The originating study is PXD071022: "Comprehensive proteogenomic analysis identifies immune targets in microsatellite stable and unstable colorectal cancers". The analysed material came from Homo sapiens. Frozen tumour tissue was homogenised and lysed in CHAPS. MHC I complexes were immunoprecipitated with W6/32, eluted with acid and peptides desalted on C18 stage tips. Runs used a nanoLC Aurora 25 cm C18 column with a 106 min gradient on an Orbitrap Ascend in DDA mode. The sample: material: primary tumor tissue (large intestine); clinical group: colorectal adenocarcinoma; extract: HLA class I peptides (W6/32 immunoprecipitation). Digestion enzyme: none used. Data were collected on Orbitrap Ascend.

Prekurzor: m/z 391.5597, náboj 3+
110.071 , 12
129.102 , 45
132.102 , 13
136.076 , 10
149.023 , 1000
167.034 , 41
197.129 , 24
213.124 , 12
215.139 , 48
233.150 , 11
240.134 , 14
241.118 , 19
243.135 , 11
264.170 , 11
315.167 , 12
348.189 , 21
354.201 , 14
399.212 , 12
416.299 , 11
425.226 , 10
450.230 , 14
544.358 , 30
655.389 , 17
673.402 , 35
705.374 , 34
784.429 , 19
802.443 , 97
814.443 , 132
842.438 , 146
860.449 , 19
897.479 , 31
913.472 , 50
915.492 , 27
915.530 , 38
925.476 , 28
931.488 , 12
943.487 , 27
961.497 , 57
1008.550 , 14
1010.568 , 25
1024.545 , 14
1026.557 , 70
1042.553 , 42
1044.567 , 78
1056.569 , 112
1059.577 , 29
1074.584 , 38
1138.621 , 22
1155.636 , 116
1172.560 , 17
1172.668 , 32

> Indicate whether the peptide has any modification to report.
Nope.

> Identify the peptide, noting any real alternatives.
* KELEEQRKL [confident]

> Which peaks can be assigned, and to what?
y1 132.102
b2-H2O 240.134
b2-NH3 241.118
y4-NH3^2 264.170
b3-NH3 354.201
y3 416.299
y4 544.358
y5-H2O 655.389
y5 673.402
y6-H2O 784.429
y6 802.443
b7 913.472
y7 915.530
b8-NH3 1024.545
y8-H2O 1026.557
y8 1044.567
precursor 1172.668

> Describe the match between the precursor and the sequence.
That is an error of +1.0 ppm, since the calculated m/z is 391.5593.

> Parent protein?
Pre-mRNA-splicing factor SLU7 (SLU7, O95391), residues 37 to 45.

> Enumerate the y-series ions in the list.
y1, y3, y4, y5, y6, y7 and y8.